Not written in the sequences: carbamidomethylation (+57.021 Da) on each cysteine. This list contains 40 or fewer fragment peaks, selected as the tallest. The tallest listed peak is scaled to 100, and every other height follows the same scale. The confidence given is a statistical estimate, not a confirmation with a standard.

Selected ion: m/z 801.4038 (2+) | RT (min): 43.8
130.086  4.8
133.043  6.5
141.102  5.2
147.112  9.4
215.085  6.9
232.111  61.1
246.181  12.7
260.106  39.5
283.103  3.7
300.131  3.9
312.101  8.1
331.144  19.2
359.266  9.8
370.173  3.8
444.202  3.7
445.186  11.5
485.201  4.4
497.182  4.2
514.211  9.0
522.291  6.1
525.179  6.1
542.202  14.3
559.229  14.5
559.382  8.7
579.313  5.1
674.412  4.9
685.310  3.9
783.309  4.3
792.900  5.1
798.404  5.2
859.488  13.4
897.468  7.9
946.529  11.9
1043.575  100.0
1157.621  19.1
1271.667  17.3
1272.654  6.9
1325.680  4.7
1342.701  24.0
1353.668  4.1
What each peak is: 130.086 y1-NH3; 133.043 a1; 147.112 y1; 232.111 a2; 246.181 y2; 260.106 b2; 300.131 internal-ANN; 331.144 b3; 359.266 y3; 370.173 internal-PSGQ; 445.186 b4; 485.201 internal-PSGQD; 522.291 y10++; 542.202 b5-NH3; 559.229 b5; 559.382 y5; 579.313 y11++; 674.412 y6; 783.309 b8-NH3; 859.488 y8; 946.529 y9; 1043.575 y10; 1157.621 y11; 1271.667 y12; 1325.680 y13-NH3; 1342.701 y13
Call: CVANNPSGQDSLLVK
Estimated probability: 0.99
PTMs: only the fixed ones
Monoisotopic mass: 1600.7879 Da
Error: +3.2 ppm
Share of listed intensity explained: 84%
Protein: Immunoglobulin superfamily member 10 (Igsf10, Q3V1M1)

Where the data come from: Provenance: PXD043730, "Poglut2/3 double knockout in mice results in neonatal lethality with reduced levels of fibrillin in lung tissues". Species of origin: Mus musculus. Protease: trypsin. Acquisition: HCD on Q Exactive.